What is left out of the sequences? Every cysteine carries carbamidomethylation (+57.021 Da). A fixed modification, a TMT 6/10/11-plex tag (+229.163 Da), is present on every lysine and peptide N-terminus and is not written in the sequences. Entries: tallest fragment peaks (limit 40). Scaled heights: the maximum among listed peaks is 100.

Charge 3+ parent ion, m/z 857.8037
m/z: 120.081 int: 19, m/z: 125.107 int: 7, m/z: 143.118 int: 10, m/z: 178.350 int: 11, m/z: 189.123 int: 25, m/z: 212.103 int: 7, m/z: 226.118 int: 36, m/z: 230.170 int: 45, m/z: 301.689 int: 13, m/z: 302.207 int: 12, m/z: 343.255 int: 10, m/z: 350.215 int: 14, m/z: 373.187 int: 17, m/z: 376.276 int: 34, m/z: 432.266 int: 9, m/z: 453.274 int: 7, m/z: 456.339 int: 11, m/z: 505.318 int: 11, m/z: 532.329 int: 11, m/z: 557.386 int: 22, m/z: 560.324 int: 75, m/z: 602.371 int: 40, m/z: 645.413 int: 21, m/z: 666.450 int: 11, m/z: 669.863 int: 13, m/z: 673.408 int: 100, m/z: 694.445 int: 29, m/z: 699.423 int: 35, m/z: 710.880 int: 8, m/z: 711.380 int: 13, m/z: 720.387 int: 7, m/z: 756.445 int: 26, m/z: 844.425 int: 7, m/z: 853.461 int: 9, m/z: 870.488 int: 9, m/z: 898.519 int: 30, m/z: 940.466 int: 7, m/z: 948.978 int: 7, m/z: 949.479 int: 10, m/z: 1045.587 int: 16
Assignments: 120.081: imm(F) | 226.118: PQ internal | 230.170: whole tag | 301.689: y3(2+) | 350.215: y4(2+) | 373.187: PQF internal | 376.276: y1 | 432.266: b2 | 505.318: y2 | 532.329: a3 | 560.324: b3 | 602.371: y3 | 645.413: a4 | 673.408: b4 | 699.423: y4 | 756.445: y5 | 853.461: y6-17 | 870.488: y6 | 898.519: b6 | 1045.587: b7
Rank 1: TTQIPQFILDDSLNGPPEK
Certainty: 99%
Monoisotopic mass: 2570.3998 Da
Cleavages seen: 11 of 18
From protein: Putative ATP-dependent RNA helicase DHX57 (DHX57, Q6P158)
Position in protein: 574-592
Precursor neutral mass: 2570.389 Da
Stretches of unproven order: T1-T2, P5-Q6, I8-L13

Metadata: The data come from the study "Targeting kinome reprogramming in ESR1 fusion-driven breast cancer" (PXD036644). The study covers Homo sapiens and Mus musculus. Experimental condition: material: patient-derived xenograft tumor; clinical group: ER-positive breast cancer; fraction: 04. The digest was prepared with trypsin. Fragment spectra were generated by HCD and measured on LTQ Orbitrap.